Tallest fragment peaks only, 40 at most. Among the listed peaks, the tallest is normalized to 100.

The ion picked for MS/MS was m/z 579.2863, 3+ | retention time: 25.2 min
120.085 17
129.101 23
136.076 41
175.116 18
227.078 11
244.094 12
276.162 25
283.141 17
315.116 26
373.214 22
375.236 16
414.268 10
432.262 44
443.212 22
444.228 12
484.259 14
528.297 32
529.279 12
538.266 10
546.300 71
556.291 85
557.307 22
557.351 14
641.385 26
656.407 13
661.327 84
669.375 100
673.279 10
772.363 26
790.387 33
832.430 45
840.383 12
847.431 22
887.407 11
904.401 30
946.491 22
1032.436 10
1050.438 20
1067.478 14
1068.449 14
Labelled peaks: 175.116 = y1 +R | 276.162 = y2 +T | 375.236 = y3 +V | 432.262 = y4 +G | 546.300 = y5 +N | 661.327 = y6 +D | 904.401 = y8 +NE | 1067.478 = y9 +Y | 443.212 = b4 | 556.291 = b5 +I | 669.375 = b6 +I | 832.430 = b7 +Y | 946.491 = b8 +N | 538.266 = b9 2+ +E | 528.297 = y5-H2O | 529.279 = y5-NH3 | 772.363 = y7-H2O | 1050.438 = y9-NH3 | 641.385 = a6 | 244.094 = internal NE | 484.259 = internal PC(+57.02)II | 136.076 = Imm-Y
Peptide call: KGPC(+57.02)IIYNEDNGVTR, almost certain
Elemental formula: C73H118N22O25S
Monoisotopic mass: 1734.8359 Da
Precursor mass error: +0.7 ppm
Explained intensity: 72%
Observed mass: 1734.837 Da
Residues whose order the peaks leave open: K1-C4

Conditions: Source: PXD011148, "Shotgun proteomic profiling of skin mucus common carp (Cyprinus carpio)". The biological material was derived from Cyprinus carpio. Experimental condition: material: skin mucus; treatment: Ichthyophthirius multifiliis exposure by cohabitation; time: 1 day post-exposure; group: exposed 1 day. Cleaved with trypsin. Analysis was carried out on TripleTOF 5600.